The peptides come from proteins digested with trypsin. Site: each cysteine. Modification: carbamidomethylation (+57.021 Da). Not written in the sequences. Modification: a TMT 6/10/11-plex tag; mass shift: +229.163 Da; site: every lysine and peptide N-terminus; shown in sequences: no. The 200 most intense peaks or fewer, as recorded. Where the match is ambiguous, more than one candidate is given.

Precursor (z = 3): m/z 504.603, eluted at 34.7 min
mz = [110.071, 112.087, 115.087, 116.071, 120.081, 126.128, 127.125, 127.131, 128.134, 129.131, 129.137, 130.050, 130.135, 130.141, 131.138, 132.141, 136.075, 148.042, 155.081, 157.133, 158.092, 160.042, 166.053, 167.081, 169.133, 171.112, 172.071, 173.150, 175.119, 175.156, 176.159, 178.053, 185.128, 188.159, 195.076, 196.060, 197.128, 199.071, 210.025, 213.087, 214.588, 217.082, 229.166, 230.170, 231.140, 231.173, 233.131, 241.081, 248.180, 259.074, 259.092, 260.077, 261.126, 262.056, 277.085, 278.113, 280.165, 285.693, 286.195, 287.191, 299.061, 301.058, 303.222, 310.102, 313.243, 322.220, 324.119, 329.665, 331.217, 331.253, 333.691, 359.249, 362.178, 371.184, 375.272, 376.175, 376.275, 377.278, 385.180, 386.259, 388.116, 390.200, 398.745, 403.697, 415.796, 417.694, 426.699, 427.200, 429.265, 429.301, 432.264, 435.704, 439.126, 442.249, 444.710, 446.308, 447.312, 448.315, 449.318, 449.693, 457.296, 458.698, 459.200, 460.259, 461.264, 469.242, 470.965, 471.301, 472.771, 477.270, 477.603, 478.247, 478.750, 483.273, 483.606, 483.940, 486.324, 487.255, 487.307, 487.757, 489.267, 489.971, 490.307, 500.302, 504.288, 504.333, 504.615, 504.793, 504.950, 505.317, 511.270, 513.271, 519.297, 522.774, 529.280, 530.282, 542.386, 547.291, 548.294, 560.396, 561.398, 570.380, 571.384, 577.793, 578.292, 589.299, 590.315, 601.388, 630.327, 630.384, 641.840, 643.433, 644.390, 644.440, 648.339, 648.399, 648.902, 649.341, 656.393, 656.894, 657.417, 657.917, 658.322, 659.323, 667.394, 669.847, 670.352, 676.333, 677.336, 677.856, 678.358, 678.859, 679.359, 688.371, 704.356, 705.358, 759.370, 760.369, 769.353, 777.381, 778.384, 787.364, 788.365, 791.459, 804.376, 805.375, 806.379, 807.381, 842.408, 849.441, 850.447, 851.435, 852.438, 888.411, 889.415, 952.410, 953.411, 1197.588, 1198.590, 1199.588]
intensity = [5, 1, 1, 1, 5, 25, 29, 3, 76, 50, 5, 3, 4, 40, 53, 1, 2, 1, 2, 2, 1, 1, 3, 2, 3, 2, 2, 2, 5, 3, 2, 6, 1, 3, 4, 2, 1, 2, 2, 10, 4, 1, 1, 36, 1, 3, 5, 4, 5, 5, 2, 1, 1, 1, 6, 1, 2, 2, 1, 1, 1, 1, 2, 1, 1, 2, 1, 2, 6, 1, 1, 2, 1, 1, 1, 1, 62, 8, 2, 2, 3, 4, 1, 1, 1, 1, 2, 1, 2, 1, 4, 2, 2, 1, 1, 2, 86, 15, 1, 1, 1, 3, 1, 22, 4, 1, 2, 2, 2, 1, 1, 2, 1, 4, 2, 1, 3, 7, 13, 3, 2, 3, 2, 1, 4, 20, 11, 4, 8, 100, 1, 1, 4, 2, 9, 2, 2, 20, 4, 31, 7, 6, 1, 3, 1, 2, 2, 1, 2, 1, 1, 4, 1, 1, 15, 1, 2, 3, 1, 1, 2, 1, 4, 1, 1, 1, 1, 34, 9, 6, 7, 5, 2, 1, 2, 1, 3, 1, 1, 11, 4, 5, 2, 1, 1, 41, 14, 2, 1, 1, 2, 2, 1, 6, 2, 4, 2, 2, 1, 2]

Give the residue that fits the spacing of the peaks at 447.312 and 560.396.
The separation is 113.084, consistent with leucine or isoleucine (L/I) at residue mass 113.084.

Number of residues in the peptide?
It has 9 residues.

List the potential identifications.
  TESEEM(ox)LAK	good

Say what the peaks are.
447.312	y2
128.134	reporter ion
376.275	y1
131.138	reporter ion
129.131	reporter ion
805.375	b5
130.141	reporter ion
230.170	intact tag
676.333	b4
560.396	y3
127.125	reporter ion
126.128	reporter ion
460.259	b2
547.291	b3
448.315	y2 isotope
648.339	a4
806.379	b5 isotope
777.381	a5
529.280	b3-H2O
677.336	b4 isotope
377.278	y1 isotope
561.398	y3 isotope
277.085	internal EM(ox)
888.411	b6-CH4SO
331.217	b1
259.074	internal EM(ox)-H2O
129.137	reporter ion
787.364	b5-H2O
233.131	internal M(ox)L-CO
548.294	b3 isotope
952.410	b6
658.322	b4-H2O
519.297	a3
432.264	a2
461.264	b2 isotope
241.081	internal EE-H2O
130.135	reporter ion
643.433	y4-CH4SO
778.384	a5 isotope
483.273	parent-CH4SO(3+)
649.341	a4 isotope
231.173	intact tag isotope
127.131	reporter ion
199.071	internal ES-H2O
953.411	b6 isotope
807.381	b5 2nd isotope
157.133	internal LA-CO
788.365	b5-H2O isotope
530.282	b3-H2O isotope
889.415	b6-CH4SO isotope
483.606	parent-CH4SO(3+) isotope
359.249	y1-NH3
303.222	a1
542.386	y3-H2O
259.092	internal EE
132.141	reporter ion isotope
442.249	b2-H2O
261.126	internal M(ox)L
217.082	internal ES
659.323	b4-H2O isotope
185.128	internal LA
429.301	y2-H2O
449.318	y2 2nd isotope
644.440	y4-CH4SO isotope
483.940	parent-CH4SO(3+) 2nd isotope
260.077	internal EM(ox)-H2O isotope